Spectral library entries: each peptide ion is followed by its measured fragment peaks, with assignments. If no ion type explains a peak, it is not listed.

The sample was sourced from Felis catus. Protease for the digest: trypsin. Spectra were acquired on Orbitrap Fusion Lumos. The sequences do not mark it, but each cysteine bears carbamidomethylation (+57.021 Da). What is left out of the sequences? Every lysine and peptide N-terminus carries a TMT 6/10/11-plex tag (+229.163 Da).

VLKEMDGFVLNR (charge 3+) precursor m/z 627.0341
ion 120.080: 41 (imm. F)
ion 175.119: 47 (y(1))
ion 230.170: 94 (tag ion)
ion 329.239: 26 (b(1))
ion 442.321: 18 (b(2))
ion 464.815: 39 (b(4)++)
ion 587.849: 100 (b(6)++)
ion 616.359: 62 (b(7)++)
ion 621.359: 25 (prec-NH3+++)
ion 689.893: 94 (b(8)++)
ion 705.404: 82 (y(6))
ion 719.386: 36 (y(10)++)
ion 739.425: 58 (b(9)++)
ion 775.930: 47 (y(11)++)
ion 795.975: 30 (b(10)++)
ion 820.429: 22 (y(7))
Probability: 0.99

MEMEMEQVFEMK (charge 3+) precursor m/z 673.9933
ion 101.071: 10 (imm. Q)
ion 102.055: 14 (imm. E)
ion 104.053: 13 (imm. M)
ion 120.081: 33 (imm. F)
ion 230.170: 34 (tag ion)
ion 261.090: 14 (internal-EM)
ion 376.276: 59 (y(1))
ion 490.253: 16 (b(2))
ion 507.316: 68 (y(2))
ion 618.349: 11 (y(3)-H2O)
ion 621.292: 18 (b(3))
ion 636.359: 46 (y(3))
ion 722.343: 11 (a(4))
ion 750.337: 100 (b(4))
ion 783.427: 68 (y(4))
ion 881.377: 59 (b(5))
ion 882.496: 19 (y(5))
ion 1010.418: 55 (b(6))
ion 1110.486: 8 (a(7))
ion 1138.477: 42 (b(7))
Probability: 0.99

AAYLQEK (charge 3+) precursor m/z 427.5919
ion 101.071: 7 (imm. Q)
ion 102.055: 4 (imm. E)
ion 136.075: 15 (imm. Y)
ion 230.170: 28 (tag ion)
ion 244.158: 3 (y(2)-H2O++)
ion 273.212: 3 (a(1))
ion 301.207: 16 (b(1))
ion 308.187: 6 (y(3)-H2O++)
ion 344.250: 10 (a(2))
ion 372.244: 67 (b(2))
ion 376.276: 53 (y(1))
ion 487.308: 38 (y(2)-H2O)
ion 505.318: 48 (y(2))
ion 507.313: 27 (a(3))
ion 535.308: 100 (b(3))
ion 616.350: 31 (y(3)-NH3)
ion 620.399: 4 (a(4))
ion 633.377: 14 (y(3))
ion 648.392: 16 (b(4))
Probability: 0.98